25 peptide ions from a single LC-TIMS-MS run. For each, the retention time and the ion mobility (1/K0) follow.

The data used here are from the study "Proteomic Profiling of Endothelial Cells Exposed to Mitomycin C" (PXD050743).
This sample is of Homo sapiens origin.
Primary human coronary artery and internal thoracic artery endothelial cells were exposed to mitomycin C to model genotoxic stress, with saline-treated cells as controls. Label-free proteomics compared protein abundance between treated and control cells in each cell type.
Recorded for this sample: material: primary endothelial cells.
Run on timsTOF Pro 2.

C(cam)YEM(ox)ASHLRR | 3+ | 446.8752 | 6.8 min | 0.743
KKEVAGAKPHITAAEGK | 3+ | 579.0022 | 6.4 min | 0.872
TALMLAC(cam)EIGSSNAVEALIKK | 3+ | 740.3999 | 54.4 min | 0.976
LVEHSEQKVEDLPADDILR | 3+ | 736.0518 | 29.1 min | 0.910
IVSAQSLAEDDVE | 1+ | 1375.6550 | 28.8 min | 1.548
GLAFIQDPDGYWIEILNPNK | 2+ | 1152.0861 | 61.9 min | 1.270
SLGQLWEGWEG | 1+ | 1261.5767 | 55.5 min | 1.535
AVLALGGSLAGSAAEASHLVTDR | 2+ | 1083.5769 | 51.1 min | 1.384
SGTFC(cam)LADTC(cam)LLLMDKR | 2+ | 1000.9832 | 51.5 min | 1.232
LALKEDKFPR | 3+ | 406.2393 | 15.6 min | 0.735
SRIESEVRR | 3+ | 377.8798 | 6.5 min | 0.685
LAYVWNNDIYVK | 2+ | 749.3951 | 41.9 min | 1.024
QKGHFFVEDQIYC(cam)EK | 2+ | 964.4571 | 23.6 min | 1.131
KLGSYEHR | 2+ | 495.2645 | 5.8 min | 0.828
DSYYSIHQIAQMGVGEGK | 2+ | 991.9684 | 35.3 min | 1.186
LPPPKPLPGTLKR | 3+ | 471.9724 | 16.3 min | 0.819
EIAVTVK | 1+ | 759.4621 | 15.8 min | 1.043
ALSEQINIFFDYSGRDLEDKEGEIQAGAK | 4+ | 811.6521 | 52.1 min | 0.981
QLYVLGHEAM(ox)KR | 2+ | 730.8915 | 13.9 min | 1.042
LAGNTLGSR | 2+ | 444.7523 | 9.4 min | 0.774
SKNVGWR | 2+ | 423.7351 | 7.4 min | 0.782
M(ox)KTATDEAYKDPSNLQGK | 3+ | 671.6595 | 9.7 min | 0.920
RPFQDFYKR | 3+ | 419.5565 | 14.7 min | 0.726
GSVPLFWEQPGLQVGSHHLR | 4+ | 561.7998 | 44.3 min | 0.832
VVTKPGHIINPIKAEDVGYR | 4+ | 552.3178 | 22.8 min | 0.900